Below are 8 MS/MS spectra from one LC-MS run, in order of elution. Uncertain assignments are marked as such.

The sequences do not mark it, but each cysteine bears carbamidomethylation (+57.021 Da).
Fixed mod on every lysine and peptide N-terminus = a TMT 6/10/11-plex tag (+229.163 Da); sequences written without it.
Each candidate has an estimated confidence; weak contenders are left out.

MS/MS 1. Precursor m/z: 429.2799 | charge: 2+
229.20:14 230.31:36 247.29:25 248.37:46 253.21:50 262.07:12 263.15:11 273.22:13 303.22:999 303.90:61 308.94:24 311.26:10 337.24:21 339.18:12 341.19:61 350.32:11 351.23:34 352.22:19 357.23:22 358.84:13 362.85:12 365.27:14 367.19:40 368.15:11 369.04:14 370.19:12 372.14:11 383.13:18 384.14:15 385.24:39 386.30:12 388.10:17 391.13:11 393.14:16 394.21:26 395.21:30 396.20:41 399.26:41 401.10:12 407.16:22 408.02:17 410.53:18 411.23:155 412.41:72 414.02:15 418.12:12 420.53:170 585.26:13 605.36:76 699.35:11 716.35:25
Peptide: none found

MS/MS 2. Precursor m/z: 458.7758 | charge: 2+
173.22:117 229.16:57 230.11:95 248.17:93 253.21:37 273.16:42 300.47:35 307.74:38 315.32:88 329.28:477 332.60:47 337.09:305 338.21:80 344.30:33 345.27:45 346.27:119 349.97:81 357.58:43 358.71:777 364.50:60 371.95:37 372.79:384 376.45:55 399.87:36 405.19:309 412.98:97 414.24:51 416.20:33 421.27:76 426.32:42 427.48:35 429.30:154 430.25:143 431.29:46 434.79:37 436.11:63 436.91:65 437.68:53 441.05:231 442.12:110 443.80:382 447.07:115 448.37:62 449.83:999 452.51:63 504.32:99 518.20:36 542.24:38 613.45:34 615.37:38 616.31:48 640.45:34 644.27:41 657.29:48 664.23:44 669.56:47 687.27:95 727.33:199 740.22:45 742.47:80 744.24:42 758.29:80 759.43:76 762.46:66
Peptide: unassigned

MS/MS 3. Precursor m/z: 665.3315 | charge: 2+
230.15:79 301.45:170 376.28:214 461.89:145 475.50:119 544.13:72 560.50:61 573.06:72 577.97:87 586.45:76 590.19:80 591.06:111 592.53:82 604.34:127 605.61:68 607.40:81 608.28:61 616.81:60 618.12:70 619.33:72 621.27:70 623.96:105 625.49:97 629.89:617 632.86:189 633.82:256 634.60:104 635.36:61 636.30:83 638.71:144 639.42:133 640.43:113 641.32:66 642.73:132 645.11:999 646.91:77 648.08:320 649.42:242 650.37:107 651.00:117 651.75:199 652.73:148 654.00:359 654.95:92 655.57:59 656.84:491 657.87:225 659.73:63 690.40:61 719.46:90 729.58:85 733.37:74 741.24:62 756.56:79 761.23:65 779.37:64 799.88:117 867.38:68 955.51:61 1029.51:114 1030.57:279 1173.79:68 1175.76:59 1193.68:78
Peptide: no peptide assigned

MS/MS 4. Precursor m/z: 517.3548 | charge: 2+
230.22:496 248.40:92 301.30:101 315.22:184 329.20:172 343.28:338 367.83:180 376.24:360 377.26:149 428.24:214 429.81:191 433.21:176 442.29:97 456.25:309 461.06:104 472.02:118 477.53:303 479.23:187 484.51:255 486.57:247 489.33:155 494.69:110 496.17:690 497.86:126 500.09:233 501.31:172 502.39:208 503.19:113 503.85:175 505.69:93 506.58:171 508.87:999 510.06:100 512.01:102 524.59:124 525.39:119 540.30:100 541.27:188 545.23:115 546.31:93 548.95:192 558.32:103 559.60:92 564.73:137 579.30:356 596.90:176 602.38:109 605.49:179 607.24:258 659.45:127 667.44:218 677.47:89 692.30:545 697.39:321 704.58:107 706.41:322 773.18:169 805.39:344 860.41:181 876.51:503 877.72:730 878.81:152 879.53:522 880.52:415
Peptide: no peptide assigned

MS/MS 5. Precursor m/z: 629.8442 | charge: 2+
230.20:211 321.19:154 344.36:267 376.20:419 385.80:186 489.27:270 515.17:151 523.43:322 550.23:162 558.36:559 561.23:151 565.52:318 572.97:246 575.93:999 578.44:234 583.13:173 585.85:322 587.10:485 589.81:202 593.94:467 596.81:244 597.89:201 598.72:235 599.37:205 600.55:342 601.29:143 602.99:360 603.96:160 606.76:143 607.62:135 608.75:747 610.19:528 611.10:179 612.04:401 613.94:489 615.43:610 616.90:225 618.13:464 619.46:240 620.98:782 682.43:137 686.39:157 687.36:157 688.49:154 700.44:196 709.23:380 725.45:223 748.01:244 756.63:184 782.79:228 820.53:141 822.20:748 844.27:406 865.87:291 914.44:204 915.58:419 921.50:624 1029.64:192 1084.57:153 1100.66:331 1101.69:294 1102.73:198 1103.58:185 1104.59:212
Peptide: NAYMLVYR
Confidence in the match: 0.95
Lower-ranked matches: none close
Identified fragments: 844.27 (y6), 915.58 (y7), 344.36 (b1), 578.44 (b3), 709.23 (b4), 822.20 (b5), 921.50 (b6), 1084.57 (b7), 561.23 (b3-NH3), 550.23 (y4 or a3), 620.98 (prec-H2O(2+))

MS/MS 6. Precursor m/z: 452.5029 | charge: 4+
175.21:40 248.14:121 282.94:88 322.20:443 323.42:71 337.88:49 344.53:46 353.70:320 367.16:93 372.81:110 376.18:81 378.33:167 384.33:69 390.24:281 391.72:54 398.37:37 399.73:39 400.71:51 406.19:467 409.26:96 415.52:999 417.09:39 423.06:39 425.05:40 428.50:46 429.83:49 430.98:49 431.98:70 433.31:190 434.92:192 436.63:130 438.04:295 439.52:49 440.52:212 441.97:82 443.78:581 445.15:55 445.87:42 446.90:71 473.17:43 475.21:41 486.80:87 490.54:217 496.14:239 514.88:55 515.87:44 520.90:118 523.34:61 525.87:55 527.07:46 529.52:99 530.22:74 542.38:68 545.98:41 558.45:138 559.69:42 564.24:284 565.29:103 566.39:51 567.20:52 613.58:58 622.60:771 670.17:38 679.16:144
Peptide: unknown

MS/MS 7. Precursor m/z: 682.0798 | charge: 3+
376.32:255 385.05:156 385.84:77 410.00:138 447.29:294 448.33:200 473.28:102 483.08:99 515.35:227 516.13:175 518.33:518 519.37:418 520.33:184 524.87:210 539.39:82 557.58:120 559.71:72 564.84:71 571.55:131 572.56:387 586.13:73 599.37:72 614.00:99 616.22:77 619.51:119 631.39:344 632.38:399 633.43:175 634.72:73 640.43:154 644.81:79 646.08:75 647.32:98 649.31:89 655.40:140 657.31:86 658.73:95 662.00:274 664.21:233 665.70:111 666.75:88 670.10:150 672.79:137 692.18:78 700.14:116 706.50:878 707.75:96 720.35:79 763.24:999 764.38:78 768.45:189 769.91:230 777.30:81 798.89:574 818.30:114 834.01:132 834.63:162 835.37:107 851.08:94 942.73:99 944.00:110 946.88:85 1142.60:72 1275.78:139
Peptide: unknown

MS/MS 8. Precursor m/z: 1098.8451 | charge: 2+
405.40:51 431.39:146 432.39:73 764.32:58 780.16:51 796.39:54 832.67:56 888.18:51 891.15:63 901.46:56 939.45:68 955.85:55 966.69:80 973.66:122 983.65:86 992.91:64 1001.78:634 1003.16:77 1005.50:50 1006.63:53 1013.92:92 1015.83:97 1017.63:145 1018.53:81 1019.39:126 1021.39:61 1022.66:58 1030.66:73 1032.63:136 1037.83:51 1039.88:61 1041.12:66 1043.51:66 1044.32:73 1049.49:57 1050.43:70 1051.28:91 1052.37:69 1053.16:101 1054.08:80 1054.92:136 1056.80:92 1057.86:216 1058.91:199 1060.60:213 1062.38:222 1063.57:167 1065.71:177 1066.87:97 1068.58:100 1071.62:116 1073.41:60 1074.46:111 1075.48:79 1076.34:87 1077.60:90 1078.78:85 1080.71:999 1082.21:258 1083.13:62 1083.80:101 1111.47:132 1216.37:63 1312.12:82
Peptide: no peptide assigned

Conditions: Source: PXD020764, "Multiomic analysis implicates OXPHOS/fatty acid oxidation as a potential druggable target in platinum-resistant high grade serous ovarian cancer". In terms of species, the sample is from Homo sapiens. Cell lysates digested, acetyl-lysine peptides enriched with an antibody, TMT-10plex labelled with a pooled bridge channel, analysed by LC-MS/MS on an Orbitrap Fusion. Sample conditions: material: cells; health: high grade serous ovarian cancer; extract: acetyl-lysine peptide enrichment (acetylome); multiplexed conditions: cell line pairs (platinum-sensitive and resistant), carboplatin 8 h, 24 h or vehicle, plus bridge channel. The digestion used trypsin. Mass spectrometer Orbitrap Fusion, fragmentation CID. Fragment tolerance: 0.5 m/z.